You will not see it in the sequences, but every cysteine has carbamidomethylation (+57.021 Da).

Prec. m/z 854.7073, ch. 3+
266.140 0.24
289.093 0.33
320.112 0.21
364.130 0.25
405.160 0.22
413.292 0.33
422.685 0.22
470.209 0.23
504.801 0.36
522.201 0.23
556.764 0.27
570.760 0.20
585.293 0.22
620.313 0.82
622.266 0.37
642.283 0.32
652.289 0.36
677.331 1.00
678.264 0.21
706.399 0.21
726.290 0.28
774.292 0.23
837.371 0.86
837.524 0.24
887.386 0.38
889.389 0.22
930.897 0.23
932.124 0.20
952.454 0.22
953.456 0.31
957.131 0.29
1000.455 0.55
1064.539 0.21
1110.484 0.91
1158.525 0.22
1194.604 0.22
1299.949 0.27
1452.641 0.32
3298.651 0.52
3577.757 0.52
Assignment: [Gln->pyro-Glu]-QMECKNLIGTYMCICGPGYQR
Confidence: 0.90
Mods: cyclisation to pyroglutamate on the N-terminus; Formula: C107H168N30O33S5; Calculated mass: 2561.0994 Da; Explained intensity: 44%; Bonds covered: 8 of 20; From protein: Fibrillin-1 (FBN1, P35555); Protein positions: 2262-2282; Species: Homo sapiens; Observed mass: 2561.100 Da; Order taken from the database: Q1-N6, G9-T10, Y11-M12, C13-I14, P17-R21
Fragment ions: 405.160 int(MCI), 570.760 b10-H2O(2+), 620.313 y5, 652.289 b11-H2O(2+), 677.331 y6, 774.292 b6, 837.371 y7, 887.386 b7, 1000.455 b8, 1110.484 y9, 1158.525 b10, 1452.641 b12

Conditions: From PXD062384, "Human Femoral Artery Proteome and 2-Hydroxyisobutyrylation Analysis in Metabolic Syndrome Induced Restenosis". Species: Homo sapiens. The proteins were cleaved with trypsin. MS/MS acquired on timsTOF Pro. Where isotope peaks gave a fragment's charge, it was converted to its singly charged m/z.